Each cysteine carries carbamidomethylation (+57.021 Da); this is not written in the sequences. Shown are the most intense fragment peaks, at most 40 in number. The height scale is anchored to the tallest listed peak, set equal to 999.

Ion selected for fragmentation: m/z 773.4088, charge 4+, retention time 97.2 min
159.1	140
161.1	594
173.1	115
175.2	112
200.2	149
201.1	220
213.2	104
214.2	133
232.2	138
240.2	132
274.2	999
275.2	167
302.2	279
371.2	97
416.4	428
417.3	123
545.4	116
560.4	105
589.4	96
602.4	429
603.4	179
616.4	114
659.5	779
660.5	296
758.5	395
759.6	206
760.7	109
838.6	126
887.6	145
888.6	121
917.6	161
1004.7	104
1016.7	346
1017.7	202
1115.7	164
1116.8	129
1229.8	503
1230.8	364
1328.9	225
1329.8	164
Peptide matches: {"(carb)-MLTAEEKASVISLFAKVNVEEVGGEALGR": "fair, 80%"}
Observed mass: 3089.606 Da
Assignments:
175.2 → b1+
214.2 → y2-H2O+
232.2 → y2+
416.4 → y4+
417.3 → y4+ iso1
545.4 → y5+
589.4 → b5+
602.4 → y6+
603.4 → y6+ iso1
659.5 → y7+
660.5 → y7+ iso1
758.5 → y8+
759.6 → y8+ iso1
887.6 → y9+
917.6 → b8+
1004.7 → b9+
1016.7 → y10+
1017.7 → y10+ iso1
1115.7 → y11+
1116.8 → y11+ iso1
1229.8 → y12+
1230.8 → y12+ iso1
1328.9 → y13+
1329.8 → y13+ iso1

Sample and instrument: The protease used was trypsin. Fragmentation method: HCD. Fragment tolerance: 0.5 m/z.